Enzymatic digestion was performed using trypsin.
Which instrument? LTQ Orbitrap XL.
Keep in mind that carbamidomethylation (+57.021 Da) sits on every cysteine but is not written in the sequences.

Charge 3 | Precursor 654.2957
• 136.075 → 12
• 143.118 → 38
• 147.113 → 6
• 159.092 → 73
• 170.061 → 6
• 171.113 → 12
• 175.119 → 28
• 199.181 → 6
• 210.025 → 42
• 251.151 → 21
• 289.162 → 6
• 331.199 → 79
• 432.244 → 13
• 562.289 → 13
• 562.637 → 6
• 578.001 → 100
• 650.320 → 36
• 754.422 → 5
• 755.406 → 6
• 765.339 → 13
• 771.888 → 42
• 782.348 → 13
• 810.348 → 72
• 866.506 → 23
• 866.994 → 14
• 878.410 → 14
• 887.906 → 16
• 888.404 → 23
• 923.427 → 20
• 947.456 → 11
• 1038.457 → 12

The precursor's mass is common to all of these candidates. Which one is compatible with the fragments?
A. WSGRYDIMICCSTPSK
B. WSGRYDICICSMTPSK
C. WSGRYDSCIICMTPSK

B fits best.

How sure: 0.85
Other contenders: WSGRYDLCICSMTPSK, probability 0.10
What each peak is, taking the likeliest candidate: imm Y (136.075), y(1) (147.113), imm W (159.092), y(3) (331.199), y(4) (432.244), y(6) (650.320), b(6) (765.339), y(7) (810.348), b(7) (878.410), y(15)^2 (887.906), y(15)^2 isotope (888.404), y(8) (923.427), b(8) (1038.457)